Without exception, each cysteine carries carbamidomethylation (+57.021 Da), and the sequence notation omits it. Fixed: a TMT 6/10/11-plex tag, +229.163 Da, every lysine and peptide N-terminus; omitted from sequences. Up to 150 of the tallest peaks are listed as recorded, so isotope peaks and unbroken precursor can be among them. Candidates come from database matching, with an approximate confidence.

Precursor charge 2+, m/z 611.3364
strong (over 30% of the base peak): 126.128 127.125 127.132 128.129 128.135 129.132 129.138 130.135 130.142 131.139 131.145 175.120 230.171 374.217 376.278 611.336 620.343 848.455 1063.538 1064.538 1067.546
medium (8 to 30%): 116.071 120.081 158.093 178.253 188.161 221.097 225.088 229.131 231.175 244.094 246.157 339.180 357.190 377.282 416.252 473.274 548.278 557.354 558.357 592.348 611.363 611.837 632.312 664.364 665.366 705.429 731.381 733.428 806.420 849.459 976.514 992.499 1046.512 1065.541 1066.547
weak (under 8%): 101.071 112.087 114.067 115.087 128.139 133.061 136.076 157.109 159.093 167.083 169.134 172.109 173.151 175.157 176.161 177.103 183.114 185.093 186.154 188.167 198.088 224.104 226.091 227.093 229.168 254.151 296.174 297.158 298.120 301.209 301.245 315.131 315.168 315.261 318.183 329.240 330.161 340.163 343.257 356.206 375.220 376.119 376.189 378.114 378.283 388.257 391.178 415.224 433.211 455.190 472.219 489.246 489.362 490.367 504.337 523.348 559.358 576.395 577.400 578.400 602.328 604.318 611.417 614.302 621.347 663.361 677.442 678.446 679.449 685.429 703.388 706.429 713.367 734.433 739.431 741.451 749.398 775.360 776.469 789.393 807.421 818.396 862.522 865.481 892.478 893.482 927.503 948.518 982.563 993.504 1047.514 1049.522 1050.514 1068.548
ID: WGFIDQAR
Assignment confidence: 0.99
PTMs: only the fixed ones; Elemental formula: C54[13C]4H85N14[15N]O14; Monoisotopic mass: 1220.6505 Da; Backbone bonds with an ion: 7 of 7; Protein match: NMT1/THI5 like domain protein (Dhaf_0878, B8FX55); Protein positions: 301-308; Precursor neutral mass: 1220.658 Da
Peak assignments: 101.071 Q immonium; 112.087 R-NH3 immonium; 120.081 F immonium; 126.128 tag reporter; 127.125 tag reporter; 127.132 tag reporter; 128.129 tag reporter; 128.135 tag reporter; 128.139 tag reporter; 129.132 tag reporter; 129.138 tag reporter; 130.135 tag reporter; 130.142 tag reporter; 131.139 tag reporter; 131.145 tag reporter; 157.109 y1-H2O; 158.093 y1-NH3; 159.093 W immonium; 175.120 y1; 229.131 y2-NH3; 230.171 intact tag; 231.175 intact tag M+1; 246.157 y2; 315.131 internal DQA; 318.183 internal GFI; 356.206 y3-H2O; 357.190 y3-NH3; 374.217 y3; 375.220 y3 M+1; 376.189 internal FID; 388.257 a1; 416.252 b1; 433.211 internal GFID; 472.219 y4-NH3; 473.274 b2; 489.246 y4; 592.348 a3; 602.328 y5; 611.336 prec²⁺; 611.837 prec²⁺ M+1; 620.343 b3; 621.347 b3 M+1; 705.429 a4; 706.429 a4 M+1; 731.381 y6-H2O; 733.428 b4; 734.433 b4 M+1; 749.398 y6; 789.393 y7-NH3; 806.420 y7; 807.421 y7 M+1; 848.455 b5; 849.459 b5 M+1; 948.518 a6; 976.514 b6

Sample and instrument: The specimen is from Desulfitobacterium hafniense DCB-2. Experimental condition: strain: DCB-2; material: cells; extract: OFF-Gel peptide fraction; fraction: 06. The proteins were cleaved with trypsin. Run on Orbitrap Fusion Lumos, fragmented with HCD.